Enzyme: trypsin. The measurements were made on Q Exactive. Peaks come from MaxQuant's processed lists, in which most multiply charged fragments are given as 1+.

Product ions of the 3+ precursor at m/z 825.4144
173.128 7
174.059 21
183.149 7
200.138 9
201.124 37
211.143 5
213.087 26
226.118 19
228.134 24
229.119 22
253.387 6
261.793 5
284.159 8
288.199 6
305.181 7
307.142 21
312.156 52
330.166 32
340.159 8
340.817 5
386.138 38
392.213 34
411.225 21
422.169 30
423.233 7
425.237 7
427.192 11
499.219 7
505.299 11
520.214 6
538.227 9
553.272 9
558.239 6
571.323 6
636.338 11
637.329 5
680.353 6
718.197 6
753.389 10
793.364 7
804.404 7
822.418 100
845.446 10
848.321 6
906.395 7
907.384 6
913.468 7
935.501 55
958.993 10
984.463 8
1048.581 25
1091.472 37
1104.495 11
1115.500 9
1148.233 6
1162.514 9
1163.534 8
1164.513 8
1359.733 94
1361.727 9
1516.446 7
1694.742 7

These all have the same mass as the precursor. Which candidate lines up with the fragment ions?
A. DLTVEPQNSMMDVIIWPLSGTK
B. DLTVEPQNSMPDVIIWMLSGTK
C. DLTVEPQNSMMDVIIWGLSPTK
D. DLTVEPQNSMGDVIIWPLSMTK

B, peptide DLTVEPQNSMPDVIIWMLSGTK. Matches (b and y ions) = 9 for A, 12 for B, 6 for C and 6 for D.

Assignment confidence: 99%
Identified fragments: 201.124 -> a2, 213.087 -> PD internal, 226.118 -> PQ internal, 229.119 -> b2, 305.181 -> y3, 312.156 -> b3-H2O, 330.166 -> b3, 340.159 -> PQN internal, 392.213 -> y4, 411.225 -> b4-H2O, 425.237 -> PDVI internal, 427.192 -> PQNS internal, 505.299 -> y5, 636.338 -> y6, 804.404 -> y7-H2O, 822.418 -> y7, 935.501 -> y8, 984.463 -> b9, 1048.581 -> y9, 1115.500 -> b10, 1359.733 -> y12